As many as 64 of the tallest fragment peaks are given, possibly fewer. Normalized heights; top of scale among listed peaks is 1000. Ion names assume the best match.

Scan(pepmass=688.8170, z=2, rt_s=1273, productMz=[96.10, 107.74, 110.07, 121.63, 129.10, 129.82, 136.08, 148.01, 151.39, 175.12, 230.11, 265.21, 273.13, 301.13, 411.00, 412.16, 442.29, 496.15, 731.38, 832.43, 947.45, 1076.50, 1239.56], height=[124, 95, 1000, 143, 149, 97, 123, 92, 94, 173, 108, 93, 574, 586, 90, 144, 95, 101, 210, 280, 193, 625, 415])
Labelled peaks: {"y1 +R": 175.12, "y6": 731.38, "y7 +T": 832.43, "y8 +D": 947.45, "y9 +E": 1076.50, "y10 +Y": 1239.56, "b2 +HY": 301.13, "b3-H2O": 412.16, "a2": 273.13, "Imm-H": 110.07, "Imm-Y": 136.08}
Putative peptide: HYEDTPIC(cam)SVR
Match probability: 99%
Precursor mass error: +0.3 ppm | Bonds covered: 6 of 10 | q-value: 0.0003 | Species: Aspergillus brasiliensis | Residues the ladder does not order: P6-V10

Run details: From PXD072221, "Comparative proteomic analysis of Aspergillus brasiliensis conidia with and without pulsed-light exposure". Taxon: Aspergillus brasiliensis CBS 101740. Sample details: strain: CBS 101740; material: conidia; treatment: untreated control; dose: 0 J/cm2. Digestion: trypsin. Spectra from Q Exactive HF.